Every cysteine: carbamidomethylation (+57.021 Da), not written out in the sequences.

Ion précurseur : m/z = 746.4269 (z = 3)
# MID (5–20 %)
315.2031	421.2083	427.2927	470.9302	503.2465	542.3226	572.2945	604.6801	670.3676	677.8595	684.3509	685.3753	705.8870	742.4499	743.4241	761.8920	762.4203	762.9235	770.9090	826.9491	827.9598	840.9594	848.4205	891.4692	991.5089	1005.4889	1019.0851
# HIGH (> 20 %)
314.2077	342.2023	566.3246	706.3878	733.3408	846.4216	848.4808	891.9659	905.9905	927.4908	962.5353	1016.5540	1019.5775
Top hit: SLLLDPLNELIHHINTVAPK - 90%
Mods: none
Chemical formula: C102H169N27O29
Theoretical neutral mass: 2236.2580 Da
Matched intensity: 46%
Backbone bonds with an ion: 8 of 19
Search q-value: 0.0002
Precursor neutral mass: 2236.259 Da
Ion assignments: y3 (315.2031); y7 (742.4499); y9 (1016.5540); y13²⁺ (743.4241); y15²⁺ (848.4808); y16²⁺ (905.9905); y17²⁺ (962.5353); y18²⁺ (1019.0851); b3 (314.2077); b4 (427.2927); b5 (542.3226); int LLD (342.2023)

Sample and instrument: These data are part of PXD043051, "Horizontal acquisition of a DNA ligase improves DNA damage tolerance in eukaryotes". Species sampled: Adineta vaga. Proteins were digested with trypsin. The data come from timsTOF Pro.